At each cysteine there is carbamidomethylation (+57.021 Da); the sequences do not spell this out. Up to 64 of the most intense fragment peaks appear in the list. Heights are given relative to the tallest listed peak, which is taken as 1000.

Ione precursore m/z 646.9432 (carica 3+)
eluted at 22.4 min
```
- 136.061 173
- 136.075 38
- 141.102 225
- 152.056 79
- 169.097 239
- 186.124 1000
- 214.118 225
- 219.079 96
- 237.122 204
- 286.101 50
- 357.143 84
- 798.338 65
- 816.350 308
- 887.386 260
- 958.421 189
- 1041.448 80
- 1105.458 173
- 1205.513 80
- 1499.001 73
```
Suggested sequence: NVESSAM(ox)VM(ox)AASNDDHTK
Estimated probability: 90%
Other candidates: none
Chemical formula: C75H123N23O33S2; Bonds covered: 5 of 17; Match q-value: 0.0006; Protein's organism: Phaeocystis antarctica; Precursor neutral mass: 1937.808 Da; Residues the ladder does not order: N1-V2, E3-V8, S12-K18
Explained peaks:
186.124,a2
214.118,b2
219.079,int. AM(ox)
798.338,y7-H2O
816.350,y7
887.386,y8
958.421,y9
1105.458,y10

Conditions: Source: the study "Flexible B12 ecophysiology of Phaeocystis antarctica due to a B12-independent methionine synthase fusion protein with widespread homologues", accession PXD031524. The specimen is from Phaeocystis antarctica. Tryptic digests of culture proteins; trap and C18 reverse-phase nano-LC (140 min gradient) on a Q Exactive Orbitrap, data-dependent top-10 MS2, label-free. Digestion protease: trypsin. Data acquired on Q Exactive.